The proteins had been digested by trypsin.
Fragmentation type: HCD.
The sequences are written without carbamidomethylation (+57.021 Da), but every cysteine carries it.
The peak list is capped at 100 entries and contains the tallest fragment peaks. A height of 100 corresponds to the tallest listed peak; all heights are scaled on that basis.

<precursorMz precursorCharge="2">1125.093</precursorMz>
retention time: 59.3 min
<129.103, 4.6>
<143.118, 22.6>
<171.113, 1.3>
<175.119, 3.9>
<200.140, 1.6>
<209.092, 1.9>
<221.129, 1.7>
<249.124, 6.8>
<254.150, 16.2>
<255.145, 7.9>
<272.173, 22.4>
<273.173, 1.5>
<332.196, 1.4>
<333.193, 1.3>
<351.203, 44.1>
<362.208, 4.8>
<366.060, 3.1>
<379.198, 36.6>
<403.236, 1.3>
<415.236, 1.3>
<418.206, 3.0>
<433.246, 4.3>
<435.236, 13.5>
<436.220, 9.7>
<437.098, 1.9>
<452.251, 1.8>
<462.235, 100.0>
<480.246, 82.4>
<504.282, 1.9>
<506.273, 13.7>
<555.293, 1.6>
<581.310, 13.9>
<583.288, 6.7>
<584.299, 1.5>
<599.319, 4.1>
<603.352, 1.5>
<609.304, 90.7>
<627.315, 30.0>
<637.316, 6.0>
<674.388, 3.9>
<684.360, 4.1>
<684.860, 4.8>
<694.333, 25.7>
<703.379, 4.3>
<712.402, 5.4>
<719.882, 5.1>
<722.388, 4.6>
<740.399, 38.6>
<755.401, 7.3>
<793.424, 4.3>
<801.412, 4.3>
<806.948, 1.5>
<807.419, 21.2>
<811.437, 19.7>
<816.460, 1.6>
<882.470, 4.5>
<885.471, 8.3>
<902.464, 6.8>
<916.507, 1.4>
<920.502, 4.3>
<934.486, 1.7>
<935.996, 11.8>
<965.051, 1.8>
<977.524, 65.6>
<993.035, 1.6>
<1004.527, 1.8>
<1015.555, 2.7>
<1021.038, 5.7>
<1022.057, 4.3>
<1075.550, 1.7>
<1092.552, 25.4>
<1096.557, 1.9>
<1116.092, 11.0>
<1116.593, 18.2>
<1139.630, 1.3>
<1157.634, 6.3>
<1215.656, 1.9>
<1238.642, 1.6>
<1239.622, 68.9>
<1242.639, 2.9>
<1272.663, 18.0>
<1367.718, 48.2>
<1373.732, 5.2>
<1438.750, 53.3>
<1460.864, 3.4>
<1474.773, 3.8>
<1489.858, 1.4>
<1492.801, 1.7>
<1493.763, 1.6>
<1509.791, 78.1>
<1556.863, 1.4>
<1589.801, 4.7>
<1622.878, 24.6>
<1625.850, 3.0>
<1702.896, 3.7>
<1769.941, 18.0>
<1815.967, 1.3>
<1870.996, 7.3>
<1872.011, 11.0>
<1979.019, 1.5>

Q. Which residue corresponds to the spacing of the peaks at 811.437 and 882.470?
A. The residue matching the gap of 71.033 is alanine (A), residue mass 71.037.

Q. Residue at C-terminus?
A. Arginine, symbol R.

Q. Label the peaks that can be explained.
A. y1 +R = 175.12, y2 +P = 272.17, y3 +Y = 435.24, y4 +A = 506.27, y5 +M = 637.32, y6 +G = 694.33, y7 +L = 807.42, y8 +I = 920.50, y9 +G = 977.52, y10 +D = 1092.55, y11 +F = 1239.62, y12 +K = 1367.72, y12++ = 684.36, y13 +A = 1438.75, y13++ = 719.88, y14 +A = 1509.79, y14++ = 755.40, y15 +I = 1622.88, y16 +F = 1769.94, y16++ = 885.47, y17 +T = 1871.00, y17++ = 936.00, b2 +[Gln->pyro-Glu]-QP = 209.09, b4 +GI = 379.20, b5 +T = 480.25, b6 +F = 627.32, b7 +I = 740.40, b8 +A = 811.44, b9 +A = 882.47, b11 +KF = 1157.63, b12 +D = 1272.66, b16++ = 806.95, y2-NH3 = 255.15, y3-NH3 = 418.21, b5-H2O = 462.24, b6-H2O = 609.30, b7-H2O = 722.39, b8-H2O = 793.42, b11-H2O = 1139.63, a4 = 351.20, a5 = 452.25, a6 = 599.32, a7 = 712.40, prec-H2O++ = 1116.09, prec-NH3++ = 1116.59, internal GI-CO = 143.12, internal GI = 171.11, internal AK = 200.14, internal TF-CO = 221.13, internal TF = 249.12, internal FIA = 332.20, internal ITF = 362.21, internal FIAA = 403.24, internal ILGM = 415.24, internal TFIA = 433.25, y12++ iso1 = 684.86, y17 iso1 = 1872.01

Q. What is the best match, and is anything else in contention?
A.
1. [Gln->pyro-Glu]-QPGITFIAAKFDGILGMAYPR [very strong, 99%]

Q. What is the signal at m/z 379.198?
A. m/z 379.198 is labelled b4, which refers to the first 4 residues (QPGI), charge 1+.

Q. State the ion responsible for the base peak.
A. mz=462.235; ion=b5-H2O; description=the first 5 residues (QPGIT), charge 1+ after loss of water

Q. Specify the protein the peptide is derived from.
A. Cathepsin D (CTSD, P07339), residues 185 to 205.

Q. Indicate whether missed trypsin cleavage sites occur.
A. 1, C-terminal to K10.